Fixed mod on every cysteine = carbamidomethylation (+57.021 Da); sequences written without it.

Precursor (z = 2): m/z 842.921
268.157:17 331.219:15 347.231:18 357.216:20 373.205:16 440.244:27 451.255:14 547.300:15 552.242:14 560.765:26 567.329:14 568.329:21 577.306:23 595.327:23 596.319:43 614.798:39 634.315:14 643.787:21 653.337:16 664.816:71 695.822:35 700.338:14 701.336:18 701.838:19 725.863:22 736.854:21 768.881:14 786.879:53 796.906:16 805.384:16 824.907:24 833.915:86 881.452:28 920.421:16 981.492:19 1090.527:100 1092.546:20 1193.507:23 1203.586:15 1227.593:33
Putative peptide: LTAATHGLDEEAESLK, very strong
PTMs: none
Matched intensity: 47%
Species: Homo sapiens
Measured neutral mass: 1683.827 Da
Interpreted peaks:
268.157 17 ?
331.219 15 ?
347.231 18 y3
357.216 20 b4
373.205 16 ?
440.244 27 b5-18
451.255 14 ?
547.300 15 y5
552.242 14 ?
560.765 26 b11-18^2
567.329 14 a6
568.329 21 ?
577.306 23 b6-18
595.327 23 b6
596.319 43 ?
614.798 39 ?
634.315 14 ?
643.787 21 ?
653.337 16 ?
664.816 71 y12^2
695.822 35 ?
700.338 14 y13^2
701.336 18 ?
701.838 19 ?
725.863 22 ?
736.854 21 ?
768.881 14 ?
786.879 53 ?
796.906 16 ?
805.384 16 y7
824.907 24 ?
833.915 86 parent-18^2
881.452 28 ?
920.421 16 y8
981.492 19 ?
1090.527 100 y10
1092.546 20 ?
1193.507 23 ?
1203.586 15 ?
1227.593 33 y11

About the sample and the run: Source organism: Homo sapiens. Experimental condition: material: esophagogastric junction tissue. Protease: trypsin. Spectrometer: autoflex.